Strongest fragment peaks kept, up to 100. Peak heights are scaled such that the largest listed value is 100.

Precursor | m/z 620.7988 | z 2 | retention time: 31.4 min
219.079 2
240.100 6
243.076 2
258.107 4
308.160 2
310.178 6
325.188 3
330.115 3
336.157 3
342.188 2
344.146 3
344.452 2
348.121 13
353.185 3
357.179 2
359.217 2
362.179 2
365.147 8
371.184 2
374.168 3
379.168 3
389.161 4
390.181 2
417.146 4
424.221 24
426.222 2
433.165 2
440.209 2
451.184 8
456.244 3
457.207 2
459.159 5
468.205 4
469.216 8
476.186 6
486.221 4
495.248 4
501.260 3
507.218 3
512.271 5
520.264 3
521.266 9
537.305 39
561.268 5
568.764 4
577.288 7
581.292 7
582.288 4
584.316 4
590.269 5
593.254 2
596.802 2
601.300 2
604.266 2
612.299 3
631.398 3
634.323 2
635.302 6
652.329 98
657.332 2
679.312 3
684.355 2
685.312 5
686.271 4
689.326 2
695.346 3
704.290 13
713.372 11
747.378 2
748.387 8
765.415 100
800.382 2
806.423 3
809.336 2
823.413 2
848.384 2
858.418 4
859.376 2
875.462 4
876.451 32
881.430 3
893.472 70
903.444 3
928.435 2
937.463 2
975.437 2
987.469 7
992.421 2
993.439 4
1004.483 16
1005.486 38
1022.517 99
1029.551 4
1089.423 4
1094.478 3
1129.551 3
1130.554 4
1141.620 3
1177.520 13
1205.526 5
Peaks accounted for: {"y2": 310.18, "y3": 424.22, "y4": 537.31, "y5": 652.33, "y6": 765.42, "y7": 893.47, "y8": 1022.52, "y9 2+": 577.29, "b2": 219.08, "b3": 348.12, "b4": 476.19, "b6": 704.29, "b9": 1094.48, "y5-H2O": 634.32, "y5-NH3": 635.30, "y6-NH3": 748.39, "y7-H2O": 875.46, "y7-NH3": 876.45, "y8-NH3": 1005.49, "y9-NH3 2+": 568.76, "b3-H2O": 330.12, "b4-NH3": 459.16, "b6-H2O": 686.27, "internal EQ-H2O": 240.10, "internal EQ": 258.11, "internal QLD": 357.18, "internal LDLN": 456.24, "internal EQLD": 486.22}
Interpretation: SMEQLDLNYK (high, 99%)
Mods: none; Intensity explained: 69%; Measured neutral mass: 1239.583 Da

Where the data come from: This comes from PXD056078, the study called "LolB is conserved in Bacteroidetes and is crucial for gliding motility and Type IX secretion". Material from Flavobacterium johnsoniae was analysed. Enzyme: trypsin. These spectra were measured on timsTOF Pro.